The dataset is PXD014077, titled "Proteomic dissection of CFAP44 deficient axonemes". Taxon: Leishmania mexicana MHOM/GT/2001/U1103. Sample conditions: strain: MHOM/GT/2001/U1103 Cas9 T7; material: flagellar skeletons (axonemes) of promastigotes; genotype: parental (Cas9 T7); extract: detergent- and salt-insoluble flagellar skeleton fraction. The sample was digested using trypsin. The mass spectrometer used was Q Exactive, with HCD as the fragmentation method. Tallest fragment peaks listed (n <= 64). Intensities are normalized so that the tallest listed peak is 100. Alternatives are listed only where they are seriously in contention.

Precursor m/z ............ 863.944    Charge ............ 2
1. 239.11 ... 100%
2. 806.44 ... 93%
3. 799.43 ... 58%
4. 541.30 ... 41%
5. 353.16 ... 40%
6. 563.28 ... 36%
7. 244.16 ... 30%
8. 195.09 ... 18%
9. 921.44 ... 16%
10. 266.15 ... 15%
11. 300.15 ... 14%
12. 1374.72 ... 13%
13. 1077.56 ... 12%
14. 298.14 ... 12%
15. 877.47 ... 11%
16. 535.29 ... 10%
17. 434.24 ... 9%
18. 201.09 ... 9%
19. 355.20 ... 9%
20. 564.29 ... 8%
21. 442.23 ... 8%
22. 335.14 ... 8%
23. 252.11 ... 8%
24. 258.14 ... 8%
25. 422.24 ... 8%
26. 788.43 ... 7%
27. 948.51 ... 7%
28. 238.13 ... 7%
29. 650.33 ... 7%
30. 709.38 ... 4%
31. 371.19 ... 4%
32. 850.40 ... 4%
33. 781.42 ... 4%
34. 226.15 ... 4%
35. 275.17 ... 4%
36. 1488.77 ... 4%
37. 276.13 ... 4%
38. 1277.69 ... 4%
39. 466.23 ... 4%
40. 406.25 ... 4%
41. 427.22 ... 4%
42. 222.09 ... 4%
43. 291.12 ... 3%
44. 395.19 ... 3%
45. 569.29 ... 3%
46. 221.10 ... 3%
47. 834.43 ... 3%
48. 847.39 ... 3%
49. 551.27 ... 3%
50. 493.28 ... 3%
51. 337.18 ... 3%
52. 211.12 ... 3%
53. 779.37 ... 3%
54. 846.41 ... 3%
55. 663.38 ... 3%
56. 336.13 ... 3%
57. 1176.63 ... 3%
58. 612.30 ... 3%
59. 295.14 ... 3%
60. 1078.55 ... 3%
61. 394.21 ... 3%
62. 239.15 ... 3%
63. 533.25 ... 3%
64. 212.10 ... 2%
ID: THNPTVEAAPPAPAEPK - 99%
Modified residues: none; Formula: C76H119N21O25; Intensity explained: 76%; Measured neutral mass: 1725.873 Da; Order not shown by the fragments: T1-H2, P11-A12, P13-E15, P16-K17
Matched peaks:
1. 239.11 ... 100% <b2>
2. 806.44 ... 93% <y8>
3. 799.43 ... 58% <unknown>
4. 541.30 ... 41% <y5>
5. 353.16 ... 40% <b3>
6. 563.28 ... 36% <internal-PPAPAE>
7. 244.16 ... 30% <y2>
8. 195.09 ... 18% <unknown>
9. 921.44 ... 16% <b9>
10. 266.15 ... 15% <internal-APP>
11. 300.15 ... 14% <internal-VEA>
12. 1374.72 ... 13% <y14>
13. 1077.56 ... 12% <y11>
14. 298.14 ... 12% <internal-PAE>
15. 877.47 ... 11% <y9>
16. 535.29 ... 10% <unknown>
17. 434.24 ... 9% <internal-PPAPA>
18. 201.09 ... 9% <internal-EA>
19. 355.20 ... 9% <y3-18>
20. 564.29 ... 8% <unknown>
21. 442.23 ... 8% <unknown>
22. 335.14 ... 8% <b3-18>
23. 252.11 ... 8% <internal-HN>
24. 258.14 ... 8% <unknown>
25. 422.24 ... 8% <unknown>
26. 788.43 ... 7% <y8-18>
27. 948.51 ... 7% <y10>
28. 238.13 ... 7% <unknown>
29. 650.33 ... 7% <b6>
30. 709.38 ... 4% <y7>
31. 371.19 ... 4% <internal-VEAA>
32. 850.40 ... 4% <b8>
33. 781.42 ... 4% <unknown>
34. 226.15 ... 4% <y2-18>
35. 275.17 ... 4% <unknown>
36. 1488.77 ... 4% <y15>
37. 276.13 ... 4% <unknown>
38. 1277.69 ... 4% <y13>
39. 466.23 ... 4% <internal-PAPAE>
40. 406.25 ... 4% <unknown>
41. 427.22 ... 4% <y4-17>
42. 222.09 ... 4% <unknown>
43. 291.12 ... 3% <unknown>
44. 395.19 ... 3% <internal-PAEP>
45. 569.29 ... 3% <internal-PTVEAA>
46. 221.10 ... 3% <b2-18>
47. 834.43 ... 3% <unknown>
48. 847.39 ... 3% <unknown>
49. 551.27 ... 3% <unknown>
50. 493.28 ... 3% <unknown>
51. 337.18 ... 3% <internal-AAPP>
52. 211.12 ... 3% <a2>
53. 779.37 ... 3% <b7>
54. 846.41 ... 3% <unknown>
55. 663.38 ... 3% <unknown>
56. 336.13 ... 3% <b3-17>
57. 1176.63 ... 3% <y12>
58. 612.30 ... 3% <unknown>
59. 295.14 ... 3% <unknown>
60. 1078.55 ... 3% <unknown>
61. 394.21 ... 3% <unknown>
62. 239.15 ... 3% <unknown>
63. 533.25 ... 3% <b5-18>
64. 212.10 ... 2% <internal-NP>